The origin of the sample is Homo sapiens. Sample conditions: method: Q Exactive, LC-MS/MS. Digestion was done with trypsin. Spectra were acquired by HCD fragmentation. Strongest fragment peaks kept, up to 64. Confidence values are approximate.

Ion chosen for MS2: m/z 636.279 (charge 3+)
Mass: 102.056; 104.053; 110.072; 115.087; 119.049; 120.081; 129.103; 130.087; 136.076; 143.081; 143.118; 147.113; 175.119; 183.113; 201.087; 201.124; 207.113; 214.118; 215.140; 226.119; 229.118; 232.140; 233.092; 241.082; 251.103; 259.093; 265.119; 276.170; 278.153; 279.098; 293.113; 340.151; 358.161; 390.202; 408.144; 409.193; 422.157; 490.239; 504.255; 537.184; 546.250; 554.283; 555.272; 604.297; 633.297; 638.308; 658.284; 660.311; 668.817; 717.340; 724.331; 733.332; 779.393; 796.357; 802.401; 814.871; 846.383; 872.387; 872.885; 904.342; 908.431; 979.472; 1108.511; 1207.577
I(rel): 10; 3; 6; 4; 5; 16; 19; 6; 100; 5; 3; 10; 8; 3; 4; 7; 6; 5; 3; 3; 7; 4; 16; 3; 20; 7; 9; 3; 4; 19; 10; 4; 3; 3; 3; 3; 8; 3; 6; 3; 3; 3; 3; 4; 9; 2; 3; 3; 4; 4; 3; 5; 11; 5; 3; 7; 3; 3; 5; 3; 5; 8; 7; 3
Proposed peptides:
* YDYEEVEAEGANKMMK, 0.99
Modified residues: none
Monoisotopic mass: 1905.8125 Da
Explained intensity: 72%
Cleavages seen: 12 of 15
Observed mass: 1905.815 Da
Order not fixed by the main ion series: G10-K13
Marked peaks: 102.06 [imm E], 104.05 [imm M], 129.10 [y1-H2O], 130.09 [y1-NH3], 136.08 [imm Y], 147.11 [y1], 201.09 [int. EA], 201.12 [int. EV-CO], 229.12 [int. EV], 241.08 [int. EE-H2O], 251.10 [a2], 259.09 [int. EE], 265.12 [int. YE-CO], 278.15 [y2], 279.10 [b2], 293.11 [int. YE], 340.15 [int. EEV-H2O], 358.16 [int. EEV], 390.20 [y7++], 408.14 [int. DYE], 409.19 [y3], 422.16 [int. YEE], 490.24 [y9++], 537.18 [int. DYEE], 546.25 [y10-NH3++], 604.30 [y11++], 660.31 [y12-NH3++], 668.82 [y12++], 724.33 [y13-H2O++], 733.33 [y13++], 779.39 [y7], 814.87 [y14++], 872.39 [y15++], 872.89 [y15++ 13C], 908.43 [y8], 979.47 [y9], 1108.51 [y10], 1207.58 [y11]